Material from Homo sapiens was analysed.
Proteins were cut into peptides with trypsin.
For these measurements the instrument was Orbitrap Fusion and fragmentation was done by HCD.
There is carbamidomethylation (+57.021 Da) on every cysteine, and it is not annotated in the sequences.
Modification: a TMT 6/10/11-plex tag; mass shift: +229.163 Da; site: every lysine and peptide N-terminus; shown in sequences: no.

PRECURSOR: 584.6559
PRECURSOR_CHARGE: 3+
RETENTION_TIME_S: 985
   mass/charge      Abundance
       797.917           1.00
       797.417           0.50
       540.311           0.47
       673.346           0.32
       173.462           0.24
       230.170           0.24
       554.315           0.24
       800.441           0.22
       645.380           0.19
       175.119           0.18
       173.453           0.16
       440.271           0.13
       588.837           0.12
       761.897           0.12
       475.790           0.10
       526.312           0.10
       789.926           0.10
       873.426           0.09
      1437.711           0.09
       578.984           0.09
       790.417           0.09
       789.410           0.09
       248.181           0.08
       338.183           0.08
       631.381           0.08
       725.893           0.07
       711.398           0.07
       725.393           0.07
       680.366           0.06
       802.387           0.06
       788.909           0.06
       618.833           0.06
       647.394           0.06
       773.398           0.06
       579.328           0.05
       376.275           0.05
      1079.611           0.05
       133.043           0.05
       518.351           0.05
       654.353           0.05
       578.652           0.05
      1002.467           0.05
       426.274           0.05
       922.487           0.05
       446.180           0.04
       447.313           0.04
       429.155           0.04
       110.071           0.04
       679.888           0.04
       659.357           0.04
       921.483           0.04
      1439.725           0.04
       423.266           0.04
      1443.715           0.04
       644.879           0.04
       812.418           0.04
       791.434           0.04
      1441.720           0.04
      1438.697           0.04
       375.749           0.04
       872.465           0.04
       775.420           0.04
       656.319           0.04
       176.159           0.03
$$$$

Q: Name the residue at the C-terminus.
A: That is arginine (R).

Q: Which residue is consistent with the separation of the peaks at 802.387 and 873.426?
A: The difference is 71.039, which corresponds to alanine (A), residue mass 71.037.

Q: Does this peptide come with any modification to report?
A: No, none.

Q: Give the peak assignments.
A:
imm. C(cam) 133.043
y1 175.119
cleaved tag 230.170
b2++ 375.749
b3++ 440.271
y3-NH3 446.180
b4++ 475.790
b5++ 540.311
p-H2O+++ 578.652
p-NH3+++ 578.984
b6++ 588.837
b7++ 645.380
y5-NH3 656.319
y5 673.346
y9++ 680.366
b8++ 725.393
b8++ 13C 725.893
y6 802.387
y7 873.426
y8 1002.467
b5 1079.611

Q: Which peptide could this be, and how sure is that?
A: YKEAEPLCQR
Reliability: 99%
Competing matches: none close

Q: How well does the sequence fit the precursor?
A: The calculated m/z is 584.6553, so the error is +1.0 ppm.